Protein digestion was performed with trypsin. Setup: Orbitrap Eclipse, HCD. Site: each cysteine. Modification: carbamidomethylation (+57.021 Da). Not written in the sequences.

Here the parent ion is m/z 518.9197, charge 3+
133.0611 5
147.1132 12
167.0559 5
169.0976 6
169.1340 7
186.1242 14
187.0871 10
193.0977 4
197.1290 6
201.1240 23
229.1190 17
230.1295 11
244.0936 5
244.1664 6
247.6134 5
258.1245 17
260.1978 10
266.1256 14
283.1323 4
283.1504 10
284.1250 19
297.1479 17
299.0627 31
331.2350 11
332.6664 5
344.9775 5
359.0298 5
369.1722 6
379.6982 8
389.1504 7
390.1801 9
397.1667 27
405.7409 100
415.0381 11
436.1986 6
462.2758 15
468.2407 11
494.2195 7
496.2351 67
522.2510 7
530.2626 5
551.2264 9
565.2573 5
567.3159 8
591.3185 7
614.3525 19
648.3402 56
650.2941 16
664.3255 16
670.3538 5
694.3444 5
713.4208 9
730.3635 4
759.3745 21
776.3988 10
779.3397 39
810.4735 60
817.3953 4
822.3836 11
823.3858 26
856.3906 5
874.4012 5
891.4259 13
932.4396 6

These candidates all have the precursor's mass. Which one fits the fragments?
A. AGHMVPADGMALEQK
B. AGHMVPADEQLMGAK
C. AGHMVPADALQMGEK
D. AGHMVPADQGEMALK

Selected: D, AGHMVPADQGEMALK.

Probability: 99%
Ions assigned: 496.24: b5 | 648.34: y6 | 397.17: b4 | 759.37: y7-17 | 284.13: int(PAD) | 297.15: b6^2+ | 664.33: b7 | 462.28: y4 | 266.13: b3 | 891.43: y8 | 147.11: y1 | 468.24: a5 | 331.24: y3 | 260.20: y2 | 776.40: y7 | 390.18: b8^2+ | 379.70: y7-18^2+ | 591.32: y5 | 389.15: int(GEMA) | 369.17: a4 | 332.67: b7^2+ | 530.26: y10^2+ | 874.40: y8-17